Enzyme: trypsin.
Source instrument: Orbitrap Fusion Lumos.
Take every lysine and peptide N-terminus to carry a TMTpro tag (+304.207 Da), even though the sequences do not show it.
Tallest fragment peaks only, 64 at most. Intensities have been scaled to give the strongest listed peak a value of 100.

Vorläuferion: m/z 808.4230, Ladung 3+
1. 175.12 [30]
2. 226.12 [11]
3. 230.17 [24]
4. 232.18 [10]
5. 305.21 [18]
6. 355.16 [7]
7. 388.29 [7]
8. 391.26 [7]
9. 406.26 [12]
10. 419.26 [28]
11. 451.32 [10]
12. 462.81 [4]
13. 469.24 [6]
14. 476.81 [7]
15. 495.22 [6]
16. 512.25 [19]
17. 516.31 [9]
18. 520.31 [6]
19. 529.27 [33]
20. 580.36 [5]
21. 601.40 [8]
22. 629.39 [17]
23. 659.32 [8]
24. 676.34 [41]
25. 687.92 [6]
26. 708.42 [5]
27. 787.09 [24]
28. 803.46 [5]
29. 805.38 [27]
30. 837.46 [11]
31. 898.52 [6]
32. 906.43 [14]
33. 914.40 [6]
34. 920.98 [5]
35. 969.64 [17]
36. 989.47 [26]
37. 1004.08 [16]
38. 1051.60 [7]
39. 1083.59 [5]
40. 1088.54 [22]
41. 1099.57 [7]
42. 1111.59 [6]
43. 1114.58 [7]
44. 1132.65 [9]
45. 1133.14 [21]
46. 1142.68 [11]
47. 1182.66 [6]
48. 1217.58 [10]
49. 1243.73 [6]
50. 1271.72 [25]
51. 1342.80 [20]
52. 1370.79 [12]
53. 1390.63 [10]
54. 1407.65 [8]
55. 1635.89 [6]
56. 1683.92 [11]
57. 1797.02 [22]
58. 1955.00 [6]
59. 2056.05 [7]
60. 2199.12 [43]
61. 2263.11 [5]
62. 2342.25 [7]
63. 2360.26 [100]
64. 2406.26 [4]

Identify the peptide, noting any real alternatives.
TNKW(+3.99)EVM(+15.99)TEFPQER (90%)

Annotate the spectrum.
y1 175.12; cleaved tag 305.21; PQE internal 355.16; b1 406.26; b3++ 476.81; y4-NH3 512.25; b2 520.31; y4 529.27; y5-NH3 659.32; y5 676.34; precursor-CH4SO+++ 787.09; y6 805.38; y7 906.43; y8-CH4SO 989.47; y9-CH4SO 1088.54; b4 1142.68; y10-CH4SO 1217.58; a5 1243.73; b5 1271.72; a6 1342.80; b6 1370.79; y11-CH4SO 1407.65; b9-CH4SO 1683.92

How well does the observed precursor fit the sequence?
We calculate m/z 808.4222, so the error is +1.0 ppm.

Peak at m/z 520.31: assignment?
The ion observed at m/z 520.31 is b2. It represents the first 2 residues (TN), charge 1+.